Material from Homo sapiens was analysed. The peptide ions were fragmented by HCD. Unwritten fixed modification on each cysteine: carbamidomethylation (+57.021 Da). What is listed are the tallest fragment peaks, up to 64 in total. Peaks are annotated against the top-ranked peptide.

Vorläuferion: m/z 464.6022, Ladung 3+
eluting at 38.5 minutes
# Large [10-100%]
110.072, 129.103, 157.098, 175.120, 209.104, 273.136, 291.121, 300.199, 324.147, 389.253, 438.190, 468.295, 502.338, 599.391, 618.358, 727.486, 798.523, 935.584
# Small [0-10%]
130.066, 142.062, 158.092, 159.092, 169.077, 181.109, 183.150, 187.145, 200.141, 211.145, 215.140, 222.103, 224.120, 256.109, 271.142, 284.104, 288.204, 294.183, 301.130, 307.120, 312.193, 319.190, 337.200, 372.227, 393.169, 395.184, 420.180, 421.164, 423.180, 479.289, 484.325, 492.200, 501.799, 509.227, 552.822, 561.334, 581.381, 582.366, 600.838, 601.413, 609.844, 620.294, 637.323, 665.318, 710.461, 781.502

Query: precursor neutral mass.
From (m/z − 1.00728) × 3 we get 1390.785 Da.

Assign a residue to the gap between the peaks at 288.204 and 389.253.
The two peaks differ by 101.049; this matches threonine (T), residue mass 101.048.

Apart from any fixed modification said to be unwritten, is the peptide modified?
No, there is none to report.

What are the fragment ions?
y1 +R 175.12, y2 +L 288.20, y3 +T 389.25, y4 +L 502.34, y5 +P 599.39, y5(2+) 300.20, y6 +K 727.49, y7 +A 798.52, y8 +H 935.58, y8(2+) 468.30, y9(2+) +W 561.33, y10(2+) +N 618.36, b2 +GV 157.10, b3 +N 271.14, b6 +WHA 665.32, y1-NH3 158.09, y3-NH3 372.23, y4-H2O 484.33, y5-H2O 581.38, y5-NH3 582.37, y6-NH3 710.46, y7-NH3 781.50, y9-NH3(2+) 552.82, y10-NH3(2+) 609.84, b11-NH3(2+) 600.84, a2 129.10, a6 637.32, internal-HA-CO 181.11, internal-PL-CO 183.15, internal-LT-CO 187.15, internal-AK 200.14, internal-HA 209.10, internal-PL 211.15, internal-LT 215.14, internal-NW-CO 273.14, internal-PLT-H2O 294.18, internal-NW 301.13, internal-PLT 312.19, internal-WH 324.15, internal-HAK 337.20, internal-WHA 395.18, internal-NWH 438.19, internal-NWHA 509.23, imm H 110.07, imm W 159.09

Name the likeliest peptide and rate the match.
GVNWHAKPLTLR, probability 99%

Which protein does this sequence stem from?
Opioid growth factor receptor (OGFR, Q9NZT2), residues 141 to 152.

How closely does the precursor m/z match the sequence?
Compared with the calculated m/z (464.6017), the error amounts to +1.0 ppm.